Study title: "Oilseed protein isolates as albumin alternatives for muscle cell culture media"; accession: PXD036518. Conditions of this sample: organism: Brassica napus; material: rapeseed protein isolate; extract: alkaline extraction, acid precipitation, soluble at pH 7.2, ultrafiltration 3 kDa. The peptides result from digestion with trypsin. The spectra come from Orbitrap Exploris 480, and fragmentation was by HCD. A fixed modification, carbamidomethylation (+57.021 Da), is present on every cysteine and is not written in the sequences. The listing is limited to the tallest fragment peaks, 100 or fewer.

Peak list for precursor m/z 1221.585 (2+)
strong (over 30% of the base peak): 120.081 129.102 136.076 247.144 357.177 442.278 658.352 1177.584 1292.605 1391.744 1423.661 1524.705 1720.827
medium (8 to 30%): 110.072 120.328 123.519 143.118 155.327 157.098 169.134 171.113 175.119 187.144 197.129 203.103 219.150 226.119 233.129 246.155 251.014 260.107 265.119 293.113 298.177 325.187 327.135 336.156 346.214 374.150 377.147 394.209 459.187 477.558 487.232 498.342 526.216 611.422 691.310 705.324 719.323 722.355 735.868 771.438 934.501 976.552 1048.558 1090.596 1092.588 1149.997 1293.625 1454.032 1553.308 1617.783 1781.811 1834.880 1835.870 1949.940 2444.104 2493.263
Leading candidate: FVVFDNPVTMDENYLSEPVAR [very strong]
Mods: none
Formula: C110H164N26O35S
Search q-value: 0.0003
Protein's organism: Brassica napus
Precursor neutral mass: 2441.155 Da
Residues whose order the peaks leave open: F1-V2, F4-D5, P7-V8, S16-E17, P18-V19
Assignments:
120.08 → imm. F
136.08 → imm. Y
143.12 → internal VA-28
169.13 → internal PV-28
171.11 → internal VA
175.12 → y1
197.13 → internal PV
219.15 → a2
246.16 → y2
247.14 → b2
298.18 → internal PVT
346.21 → b3
377.15 → internal FDN
442.28 → y4
658.35 → y6
705.32 → b6-17
722.36 → b6
771.44 → y7
934.50 → y8
1048.56 → y9
1177.58 → y10
1292.61 → y11
1423.66 → y12
1524.71 → y13
1720.83 → y15
1834.88 → y16
1835.87 → y16 iso1